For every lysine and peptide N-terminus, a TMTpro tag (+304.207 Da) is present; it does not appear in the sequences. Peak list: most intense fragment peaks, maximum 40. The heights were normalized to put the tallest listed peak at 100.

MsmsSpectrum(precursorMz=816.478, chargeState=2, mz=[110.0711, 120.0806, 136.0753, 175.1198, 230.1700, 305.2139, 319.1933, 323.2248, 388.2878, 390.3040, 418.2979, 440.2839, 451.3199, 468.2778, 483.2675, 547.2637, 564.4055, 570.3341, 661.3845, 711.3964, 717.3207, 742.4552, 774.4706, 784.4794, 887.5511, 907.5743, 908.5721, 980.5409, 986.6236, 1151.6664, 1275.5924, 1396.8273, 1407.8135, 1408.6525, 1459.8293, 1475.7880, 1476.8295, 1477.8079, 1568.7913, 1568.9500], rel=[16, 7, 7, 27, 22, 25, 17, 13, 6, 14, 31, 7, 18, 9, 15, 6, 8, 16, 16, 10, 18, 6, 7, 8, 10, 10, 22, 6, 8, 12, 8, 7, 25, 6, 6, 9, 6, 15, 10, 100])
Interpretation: LQDLLVVPM(ox)QR [confident, 99%]
Formula: C66[13C]7H127N17[15N]2O20S; Calculated mass: 1630.9401 Da; Share of listed intensity explained: 30%; Bond coverage: 7 of 10; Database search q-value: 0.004; From protein: Guanine nucleotide exchange factor VAV2 (Vav2, Q60992); Position in protein: 320-330; Taxon: Mus musculus
Marked peaks: 175.12 is y1; 305.21 is whole tag; 390.30 is a1; 418.30 is b1; 483.27 is y4-CH4SO; 547.26 is y4; 661.38 is b3; 774.47 is b4; 784.48 is p-CH4SO++; 887.55 is b5; 907.57 is y8-CH4SO; 986.62 is b6

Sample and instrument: The sample is from Mus musculus. Sample conditions: strain: C57BL/6J; genotype: wild type; mixed in run: ages 6, 15, 24 and 30 months. Proteolysis: trypsin. Instrument of acquisition: Orbitrap Fusion Lumos.